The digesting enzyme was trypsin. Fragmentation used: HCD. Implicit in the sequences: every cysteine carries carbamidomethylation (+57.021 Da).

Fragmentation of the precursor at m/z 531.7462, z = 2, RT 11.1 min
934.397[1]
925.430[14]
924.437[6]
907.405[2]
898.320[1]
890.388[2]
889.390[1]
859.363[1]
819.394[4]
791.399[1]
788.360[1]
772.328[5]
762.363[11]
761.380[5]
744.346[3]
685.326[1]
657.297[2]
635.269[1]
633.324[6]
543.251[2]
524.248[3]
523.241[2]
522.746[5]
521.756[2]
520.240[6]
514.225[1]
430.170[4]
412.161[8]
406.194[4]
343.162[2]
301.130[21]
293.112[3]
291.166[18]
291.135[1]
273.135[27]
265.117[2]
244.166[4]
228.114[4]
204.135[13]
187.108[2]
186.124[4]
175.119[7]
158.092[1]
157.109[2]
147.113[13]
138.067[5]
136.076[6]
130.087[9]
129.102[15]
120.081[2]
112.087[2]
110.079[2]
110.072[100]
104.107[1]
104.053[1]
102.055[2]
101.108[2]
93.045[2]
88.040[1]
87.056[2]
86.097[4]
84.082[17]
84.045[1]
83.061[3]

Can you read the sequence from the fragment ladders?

The uncharged mass of the precursor at m/z 531.7462 (2+) is 1061.478 Da.

From a start of water plus a proton (19.018), the y ions read from the C-terminal end:
y1 147.113: +128.095 = K
y2 204.135: +57.022 = G
y3 291.166: +87.031 = S
y4 406.194: +115.028 = D
y5 520.240: +114.046 = N
y6 633.324: +113.084 = L/I
y7 762.363: +129.039 = E
y8 925.430: +163.067 = Y
Going from the last y ion to the whole peptide (MH+): 137.06 = H

b-ion series, N-terminus onward, starting at 1.007 (a proton):
b2 301.130: +300.123 = tentatively H + Y, or N + W, order unknown
b3 430.170: +129.040 = E
b4 543.251: +113.081 = L/I
b5 657.297: +114.046 = N
b6 772.328: +115.031 = D
b7 859.363: +87.035 = S
From the end of the b ladder to the whole peptide (MH+, less water): 185.11 = tentatively G + K, order unknown

HYELNDSGK is the matched peptide, and its calculated mass is 1061.478 Da. Telling L from I takes more than these masses.

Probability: 99%
Fragment annotation: Imm-E-H2O = 84.05 | Imm-K-NH3 = 84.08 | Imm-L/I = 86.10 | Imm-N = 87.06 | Imm-D = 88.04 | Imm-K = 101.11 | Imm-E = 102.06 | Imm-H = 110.07 | y1-H2O+ = 129.10 | y1-NH3+ = 130.09 | Imm-Y = 136.08 | y1+ = 147.11 | y2-H2O+ = 186.12 | y2-NH3+ = 187.11 | y2+ = 204.14 | internal YE-CO = 265.12 | a2+ = 273.14 | y3+ = 291.17 | internal YE = 293.11 | b2+ = 301.13 | internal LND = 343.16 | y4+ = 406.19 | b3-H2O+ = 412.16 | b3+ = 430.17 | y5+ = 520.24 | p-H2O++ = 522.75 | p-NH3++ = 523.24 | b4+ = 543.25 | y6+ = 633.32 | b5+ = 657.30 | y7-H2O+ = 744.35 | y7+ = 762.36 | b6+ = 772.33 | b7+ = 859.36 | y8-H2O+ = 907.41 | y8+ = 925.43